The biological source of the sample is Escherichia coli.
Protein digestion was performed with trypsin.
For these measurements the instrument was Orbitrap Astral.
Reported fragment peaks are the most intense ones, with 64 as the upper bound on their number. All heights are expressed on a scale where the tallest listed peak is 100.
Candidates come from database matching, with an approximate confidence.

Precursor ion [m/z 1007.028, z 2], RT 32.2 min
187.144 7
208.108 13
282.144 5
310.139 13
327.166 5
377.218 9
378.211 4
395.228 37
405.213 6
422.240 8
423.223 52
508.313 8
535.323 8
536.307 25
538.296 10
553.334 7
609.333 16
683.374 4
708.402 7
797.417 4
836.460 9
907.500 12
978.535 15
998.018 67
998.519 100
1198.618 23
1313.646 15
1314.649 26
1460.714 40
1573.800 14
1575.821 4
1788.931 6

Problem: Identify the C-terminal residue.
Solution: R, that is, arginine.

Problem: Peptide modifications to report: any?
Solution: Affirmative: deamidation on N7.

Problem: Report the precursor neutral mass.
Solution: The value is 2012.041 Da, the product of (m/z − 1.00728) and 2.

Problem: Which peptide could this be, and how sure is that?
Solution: QPTLLFN(+0.98)GYAAQVASLYR
Chance of being right: 99%

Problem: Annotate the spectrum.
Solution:
* 538.296 = y4
* 609.333 = y5
* 708.402 = y6
* 836.460 = y7
* 907.500 = y8
* 978.535 = y9
* 1198.618 = y11
* 1313.646 = y12
* 1460.714 = y13
* 1573.800 = y14
* 327.166 = b3
* 553.334 = b5
* 208.108 = b2-H2O
* 310.139 = b3-NH3
* 422.240 = b4-H2O
* 423.223 = b4-NH3
* 535.323 = b5-H2O
* 536.307 = b5-NH3
* 683.374 = b6-NH3
* 797.417 = b7-H2O
* 998.018 = precursor-H2O²⁺
* 998.519 = precursor-NH3²⁺

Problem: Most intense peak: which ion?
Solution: The peak at m/z 998.519 belongs to precursor-NH3²⁺, i.e. the whole peptide after loss of ammonia.

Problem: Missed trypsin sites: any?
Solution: Missed cleavages: none.

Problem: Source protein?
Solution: Protein-methionine-sulfoxide reductase catalytic subunit MsrP (msrP, P76342), residues 309 to 326.

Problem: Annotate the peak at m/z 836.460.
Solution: At m/z 836.460: y7, corresponding to the last 7 residues (QVASLYR), charge 1+.